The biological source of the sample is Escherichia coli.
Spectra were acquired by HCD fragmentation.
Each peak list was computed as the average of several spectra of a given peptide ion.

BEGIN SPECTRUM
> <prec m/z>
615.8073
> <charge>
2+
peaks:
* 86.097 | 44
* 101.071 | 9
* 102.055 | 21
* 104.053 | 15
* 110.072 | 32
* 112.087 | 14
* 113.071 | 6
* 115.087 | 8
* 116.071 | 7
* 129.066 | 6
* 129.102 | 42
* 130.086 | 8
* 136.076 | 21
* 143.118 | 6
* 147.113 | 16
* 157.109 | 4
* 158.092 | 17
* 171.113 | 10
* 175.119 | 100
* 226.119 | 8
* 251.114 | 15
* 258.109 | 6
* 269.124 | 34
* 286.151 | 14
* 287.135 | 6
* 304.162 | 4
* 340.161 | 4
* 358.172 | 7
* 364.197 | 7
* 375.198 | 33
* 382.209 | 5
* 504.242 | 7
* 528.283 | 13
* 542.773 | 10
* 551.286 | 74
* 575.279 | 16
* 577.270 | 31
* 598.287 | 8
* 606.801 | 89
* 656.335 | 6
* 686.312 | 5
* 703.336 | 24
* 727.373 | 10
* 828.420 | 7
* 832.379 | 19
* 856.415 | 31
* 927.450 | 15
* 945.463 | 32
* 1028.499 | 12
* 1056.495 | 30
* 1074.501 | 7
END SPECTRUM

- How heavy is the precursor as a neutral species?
  Neutral mass: 1229.600 Da; formula: (m/z − 1.00728) × 2.

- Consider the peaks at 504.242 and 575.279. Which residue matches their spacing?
  The step is 71.037; alanine (A) has residue mass 71.037 and matches it.

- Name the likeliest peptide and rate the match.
  ERLEQAEAER
Confidence: 99%
Competing matches: none in contention

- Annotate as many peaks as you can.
  y1 at 175.12, y2 at 304.16, y3 at 375.20, y4 at 504.24, y5 at 575.28, y6 at 703.34, y7 at 832.38, y8 at 945.46, y9 2+ at 551.29, b2 at 286.15, b4 at 528.28, b5 at 656.34, b6 at 727.37, b7 at 856.42, b8 at 927.45, b9 at 1056.50, y1-H2O at 157.11, y1-NH3 at 158.09, y2-NH3 at 287.14, y3-NH3 at 358.17, y6-NH3 at 686.31, y9-NH3 2+ at 542.77, b2-NH3 at 269.12, b3-NH3 at 382.21, a1 at 102.06, a7 at 828.42, a9 at 1028.50, precursor-H2O 2+ at 606.80, internal EQ at 258.11, L/I immonium at 86.10, Q immonium at 101.07, R-NH3 immonium at 112.09

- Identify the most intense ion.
  m/z 175.119 is y1: the last residue (R), charge 1+.